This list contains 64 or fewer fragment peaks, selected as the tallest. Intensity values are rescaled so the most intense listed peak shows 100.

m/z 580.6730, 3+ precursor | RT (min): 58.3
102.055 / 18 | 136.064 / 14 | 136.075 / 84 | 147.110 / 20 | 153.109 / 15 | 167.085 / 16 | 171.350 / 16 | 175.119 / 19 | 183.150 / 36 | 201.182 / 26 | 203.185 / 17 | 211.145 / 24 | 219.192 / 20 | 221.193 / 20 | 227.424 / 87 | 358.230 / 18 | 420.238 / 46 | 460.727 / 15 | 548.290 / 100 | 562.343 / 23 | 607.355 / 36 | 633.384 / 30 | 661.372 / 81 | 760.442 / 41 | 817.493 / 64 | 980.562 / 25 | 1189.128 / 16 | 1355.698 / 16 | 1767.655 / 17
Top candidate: (+304.21)-DQLVYPLLAFTR
Estimated confidence: firm
Modified residues: an iTRAQ 8-plex tag on the N-terminus
Formula: C75[13C]7H130N19[15N]O21
Bond coverage: 7 of 11
Measured neutral mass: 1738.997 Da
Peaks accounted for:
b2: 548.290
immonium Y: 136.075
b3: 661.372
y7: 817.493
b1: 420.238
b4: 760.442
int. PL-CO: 183.150
y5: 607.355
a3: 633.384
y8: 980.562
int. PL: 211.145
y1: 175.119

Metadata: Sample origin: Capra hircus. Sample conditions: strain: Anhui white goat; material: ovary; itraq mix: prepubertal and pubertal ovaries. Proteins were digested with trypsin. Recorded on Q Exactive HF.